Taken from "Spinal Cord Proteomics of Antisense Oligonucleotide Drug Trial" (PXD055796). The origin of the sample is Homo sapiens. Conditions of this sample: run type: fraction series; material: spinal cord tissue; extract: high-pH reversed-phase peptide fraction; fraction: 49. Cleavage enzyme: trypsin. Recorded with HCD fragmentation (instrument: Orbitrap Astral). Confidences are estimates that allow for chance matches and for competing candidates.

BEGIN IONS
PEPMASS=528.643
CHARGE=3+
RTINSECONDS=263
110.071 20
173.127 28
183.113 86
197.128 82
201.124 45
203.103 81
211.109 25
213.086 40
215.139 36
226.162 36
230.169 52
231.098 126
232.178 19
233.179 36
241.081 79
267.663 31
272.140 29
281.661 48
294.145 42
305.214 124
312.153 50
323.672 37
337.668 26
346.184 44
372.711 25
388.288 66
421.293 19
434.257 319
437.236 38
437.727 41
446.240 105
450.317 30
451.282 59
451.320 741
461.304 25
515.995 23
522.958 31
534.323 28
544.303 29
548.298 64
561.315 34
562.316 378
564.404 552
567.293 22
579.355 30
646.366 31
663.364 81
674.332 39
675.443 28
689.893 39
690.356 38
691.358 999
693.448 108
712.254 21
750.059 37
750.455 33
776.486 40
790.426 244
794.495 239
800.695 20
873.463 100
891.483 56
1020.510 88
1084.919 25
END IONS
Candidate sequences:
  (+304.21)-EQEVTELK(+304.21) (99%)
Modified residues: a TMTpro tag on the N-terminus and a TMTpro tag on K8 | Formula: C57[13C]14H120N12[15N]4O23 | Monoisotopic mass: 1582.9063 Da | Matched intensity: 75% | Bond coverage: 7 of 7 | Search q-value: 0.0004 | Source protein: Myosin-14 (MYH14, Q7Z406) | Neutral mass: 1582.907 Da | Order not shown by the fragments: none
Annotated peaks:
  451.320 y1 +K(+304.21)
  226.162 y1 2+
  564.404 y2 +L
  693.448 y3 +E
  794.495 y4 +T
  434.257 b1 +(+304.21)-E
  562.316 b2 +Q
  691.358 b3 +E
  790.426 b4 +V
  891.483 b5 +T
  1020.510 b6 +E
  776.486 y4-H2O
  544.303 b2-H2O
  674.332 b3-NH3
  873.463 b5-H2O
  534.323 a2
  663.364 a3
  173.127 internal VT-CO
  183.113 internal VT-H2O
  201.124 internal VT
  203.103 internal TE-CO
  213.086 internal TE-H2O
  231.098 internal TE
  305.214 whole tag